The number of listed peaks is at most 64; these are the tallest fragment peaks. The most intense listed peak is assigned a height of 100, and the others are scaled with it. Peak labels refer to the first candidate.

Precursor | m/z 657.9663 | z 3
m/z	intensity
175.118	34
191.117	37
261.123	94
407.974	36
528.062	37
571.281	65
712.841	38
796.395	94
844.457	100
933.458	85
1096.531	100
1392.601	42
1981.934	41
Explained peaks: y1 at 175.118, y7 at 796.395, y8 at 933.458, y9 at 1096.531, y12²⁺ at 712.841, b2 at 261.123
Best candidate: [+42.0106]-AFASEDNVYHSSNAVYR - 90%
Chemical formula: C86H122N24O30; Precursor error: +0.6 ppm; Share of listed intensity explained: 55%; Backbone bonds with an ion: 6 of 16; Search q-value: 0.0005; Taxon: Mus musculus

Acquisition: Sample: Mus musculus. Protease used: trypsin. For these measurements the instrument was Orbitrap Exploris 480 and fragmentation was done by HCD.